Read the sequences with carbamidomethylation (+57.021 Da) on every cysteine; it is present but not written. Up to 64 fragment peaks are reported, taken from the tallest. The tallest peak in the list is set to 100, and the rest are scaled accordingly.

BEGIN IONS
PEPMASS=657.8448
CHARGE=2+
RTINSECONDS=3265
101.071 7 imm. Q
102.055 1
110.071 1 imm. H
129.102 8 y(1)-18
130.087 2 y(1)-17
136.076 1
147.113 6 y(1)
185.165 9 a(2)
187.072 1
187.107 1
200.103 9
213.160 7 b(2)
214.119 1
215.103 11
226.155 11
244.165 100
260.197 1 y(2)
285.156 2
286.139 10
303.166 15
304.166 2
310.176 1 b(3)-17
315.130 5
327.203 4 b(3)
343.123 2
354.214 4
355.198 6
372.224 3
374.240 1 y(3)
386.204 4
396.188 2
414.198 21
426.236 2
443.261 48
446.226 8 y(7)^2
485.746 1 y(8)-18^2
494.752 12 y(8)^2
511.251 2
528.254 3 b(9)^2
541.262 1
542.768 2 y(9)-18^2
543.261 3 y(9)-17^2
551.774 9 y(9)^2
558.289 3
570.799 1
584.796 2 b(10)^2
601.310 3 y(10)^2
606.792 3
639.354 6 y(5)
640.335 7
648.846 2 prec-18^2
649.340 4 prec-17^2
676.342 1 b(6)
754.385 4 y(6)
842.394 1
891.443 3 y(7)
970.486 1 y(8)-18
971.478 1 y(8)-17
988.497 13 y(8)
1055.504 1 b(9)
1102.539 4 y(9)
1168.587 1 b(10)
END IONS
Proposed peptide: LVNPHDHQNLK
Confidence: high, 90%
Precursor error: -6.8 ppm | Share of listed intensity explained: 32% | Cleavages seen: 9 of 10 | Observed mass: 1313.675 Da

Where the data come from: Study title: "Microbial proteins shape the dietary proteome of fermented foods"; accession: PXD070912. Conditions of this sample: material: tempeh; extract: SDS lysate, S-Trap tryptic peptides. Digestion of the proteins employed trypsin. Precursors were fragmented using HCD; instrument: Orbitrap Exploris 480.